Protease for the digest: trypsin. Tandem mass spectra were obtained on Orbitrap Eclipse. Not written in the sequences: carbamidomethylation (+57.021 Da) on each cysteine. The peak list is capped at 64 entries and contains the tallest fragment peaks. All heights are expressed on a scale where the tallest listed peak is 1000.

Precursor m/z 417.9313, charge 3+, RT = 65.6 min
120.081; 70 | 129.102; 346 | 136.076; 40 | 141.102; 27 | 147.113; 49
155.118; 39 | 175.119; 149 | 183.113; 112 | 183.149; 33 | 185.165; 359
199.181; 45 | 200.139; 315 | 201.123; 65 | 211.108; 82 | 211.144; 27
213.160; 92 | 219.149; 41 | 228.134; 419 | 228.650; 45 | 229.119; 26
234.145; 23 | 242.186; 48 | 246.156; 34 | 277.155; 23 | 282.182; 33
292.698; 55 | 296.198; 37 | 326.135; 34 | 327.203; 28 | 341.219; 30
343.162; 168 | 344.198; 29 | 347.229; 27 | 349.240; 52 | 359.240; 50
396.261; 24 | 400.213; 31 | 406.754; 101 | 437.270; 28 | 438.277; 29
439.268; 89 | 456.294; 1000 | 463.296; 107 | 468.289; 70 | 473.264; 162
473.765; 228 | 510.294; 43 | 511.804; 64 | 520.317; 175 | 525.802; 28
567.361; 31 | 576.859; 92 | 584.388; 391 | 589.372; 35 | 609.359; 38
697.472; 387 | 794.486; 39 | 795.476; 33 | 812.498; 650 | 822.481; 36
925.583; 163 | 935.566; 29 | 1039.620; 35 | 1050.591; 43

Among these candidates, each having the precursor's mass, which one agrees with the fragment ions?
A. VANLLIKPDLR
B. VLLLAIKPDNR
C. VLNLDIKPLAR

Best fit: C
The number of matched b and y ions is 2 for A, 5 for B and 18 for C.

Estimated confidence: 99%
Labelled peaks:
175.119: y1
183.149: int. PL-CO
185.165: a2
200.139: int. LN-CO
201.123: int. LD-CO
211.144: int. PL
213.160: b2
228.134: int. LN
228.650: y4^2
229.119: int. LD
242.186: int. IK
246.156: y2
282.182: int. PLA
292.698: y5^2
327.203: b3
341.219: int. LNL
343.162: int. NLD
349.240: y6^2
359.240: y3
406.754: y7^2
439.268: y4-NH3
456.294: y4
463.296: y8^2
511.804: y9-NH3^2
520.317: y9^2
567.361: y5-NH3
576.859: y10^2
584.388: y5
697.472: y6
794.486: y7-H2O
795.476: y7-NH3
812.498: y7
925.583: y8
1039.620: y9